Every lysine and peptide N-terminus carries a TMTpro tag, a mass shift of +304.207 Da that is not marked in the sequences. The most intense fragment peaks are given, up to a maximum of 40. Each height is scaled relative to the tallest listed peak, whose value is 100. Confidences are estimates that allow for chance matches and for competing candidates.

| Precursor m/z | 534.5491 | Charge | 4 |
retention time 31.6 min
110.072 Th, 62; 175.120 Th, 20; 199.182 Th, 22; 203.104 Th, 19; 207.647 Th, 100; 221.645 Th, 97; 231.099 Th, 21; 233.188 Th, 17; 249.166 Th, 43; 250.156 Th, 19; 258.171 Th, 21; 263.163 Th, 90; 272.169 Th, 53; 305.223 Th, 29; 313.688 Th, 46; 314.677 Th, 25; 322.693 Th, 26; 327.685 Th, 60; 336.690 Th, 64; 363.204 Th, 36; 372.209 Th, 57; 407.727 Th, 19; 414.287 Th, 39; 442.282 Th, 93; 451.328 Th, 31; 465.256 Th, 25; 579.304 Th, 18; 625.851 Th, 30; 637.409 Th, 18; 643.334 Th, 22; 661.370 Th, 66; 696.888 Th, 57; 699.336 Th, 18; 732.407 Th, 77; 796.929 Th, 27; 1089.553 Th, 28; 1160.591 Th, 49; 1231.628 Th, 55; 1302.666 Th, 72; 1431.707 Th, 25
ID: HTEAAAAQREEWK
Match probability: 99%
Lower-ranked matches: none close
Mods: only the fixed ones
Elemental formula: C81[13C]14H149N23[15N]4O28
Explained intensity: 60%
Cleavages seen: 8 of 12
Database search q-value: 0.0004
Protein match: Heterogeneous nuclear ribonucleoprotein D0 (Hnrnpd, Q60668)
Residues: 86-98
Precursor neutral mass: 2134.167 Da
Residues whose order the peaks leave open: A7-E11
What each peak is: immonium H at 110.07, internal-TE-CO at 203.10, b1++ at 221.65, internal-TE at 231.10, b2-H2O++ at 263.16, b2++ at 272.17, b3-H2O++ at 327.69, b3++ at 336.69, b4-H2O++ at 363.20, b4++ at 372.21, b5++ at 407.73, a1 at 414.29, b1 at 442.28, y1 at 451.33, y7++ at 625.85, y2 at 637.41, y8++ at 661.37, y9++ at 696.89, y10++ at 732.41, y11++ at 796.93

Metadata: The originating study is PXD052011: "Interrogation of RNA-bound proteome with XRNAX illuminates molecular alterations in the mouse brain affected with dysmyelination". Organism of origin: Mus musculus. Conditions of this sample: material: whole brain. Proteins were proteolysed with trypsin. These are HCD spectra acquired on Q Exactive HF-X.